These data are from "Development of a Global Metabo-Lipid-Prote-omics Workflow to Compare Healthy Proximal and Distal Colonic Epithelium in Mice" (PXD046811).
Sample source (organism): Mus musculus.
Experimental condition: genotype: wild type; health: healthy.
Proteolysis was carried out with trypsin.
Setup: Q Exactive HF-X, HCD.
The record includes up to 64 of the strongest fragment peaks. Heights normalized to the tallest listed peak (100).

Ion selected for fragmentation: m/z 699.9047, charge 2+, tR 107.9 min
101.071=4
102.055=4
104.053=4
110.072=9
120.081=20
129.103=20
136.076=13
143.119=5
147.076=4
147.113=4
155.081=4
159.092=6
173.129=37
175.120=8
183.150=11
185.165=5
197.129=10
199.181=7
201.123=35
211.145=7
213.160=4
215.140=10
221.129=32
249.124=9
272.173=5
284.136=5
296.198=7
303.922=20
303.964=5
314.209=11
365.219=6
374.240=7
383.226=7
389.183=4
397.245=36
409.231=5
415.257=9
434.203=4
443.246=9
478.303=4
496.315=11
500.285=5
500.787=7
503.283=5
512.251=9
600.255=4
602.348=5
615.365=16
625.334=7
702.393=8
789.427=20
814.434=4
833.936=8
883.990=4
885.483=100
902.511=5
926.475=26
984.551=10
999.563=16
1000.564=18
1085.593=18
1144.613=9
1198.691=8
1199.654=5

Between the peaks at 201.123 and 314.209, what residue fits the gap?
The difference is 113.086, which corresponds to leucine or isoleucine (L/I), residue mass 113.084.

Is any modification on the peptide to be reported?
Modifications to report: none.

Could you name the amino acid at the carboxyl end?
Lysine, written K.

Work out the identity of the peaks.
y1 +K (147.113); y4 +LGG (374.240); y5 +E (503.283); y6 +V (602.348); y8 +PW (885.483); y8++ (443.246); y9 +V (984.551); y10 +T (1085.593); y11 +L (1198.691); b2 +SI (201.123); b3 +L (314.209); b4 +T (415.257); y1-H2O (129.103); b3-H2O (296.198); b4-H2O (397.245); b5-H2O (496.315); a2 (173.129); VP internal (197.129); LT internal (215.140); PWVE internal (512.251); PWVEL internal (625.334); imm E (102.055); imm W (159.092)

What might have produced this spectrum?
SILTVPWVELGGK [99%]

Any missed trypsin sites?
None present.

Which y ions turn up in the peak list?
y1, y4, y5, y6, y8, y9, y10 and y11.

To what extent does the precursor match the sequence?
The computed m/z is 699.9032; the error is therefore +2.1 ppm.

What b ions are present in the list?
b2, b3 and b4.